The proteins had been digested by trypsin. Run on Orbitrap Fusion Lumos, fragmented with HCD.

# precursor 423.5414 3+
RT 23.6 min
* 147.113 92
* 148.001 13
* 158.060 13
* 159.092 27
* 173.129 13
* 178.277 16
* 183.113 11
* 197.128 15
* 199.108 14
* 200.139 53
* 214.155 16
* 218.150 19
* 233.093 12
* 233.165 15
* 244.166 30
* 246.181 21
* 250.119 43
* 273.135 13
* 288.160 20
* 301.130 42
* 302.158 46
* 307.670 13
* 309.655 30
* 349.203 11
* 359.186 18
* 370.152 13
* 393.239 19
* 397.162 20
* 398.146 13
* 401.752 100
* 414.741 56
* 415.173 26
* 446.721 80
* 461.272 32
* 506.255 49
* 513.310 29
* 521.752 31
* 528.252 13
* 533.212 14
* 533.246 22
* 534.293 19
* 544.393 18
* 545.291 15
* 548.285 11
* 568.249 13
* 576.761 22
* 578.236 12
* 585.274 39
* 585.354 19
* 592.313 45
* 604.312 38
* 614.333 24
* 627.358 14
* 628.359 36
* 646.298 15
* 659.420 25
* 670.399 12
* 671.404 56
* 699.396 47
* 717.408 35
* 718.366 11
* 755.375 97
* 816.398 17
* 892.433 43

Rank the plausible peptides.
VNYHYMSQVK 99%

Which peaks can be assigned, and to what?
147.113 y1; 246.181 y2; 415.173 NYH internal; 446.721 y7^2+; 461.272 y4; 528.252 y8^2+; 576.761 y9-NH3^2+; 578.236 NYHY internal; 585.274 y9^2+; 592.313 y5; 755.375 y6; 892.433 y7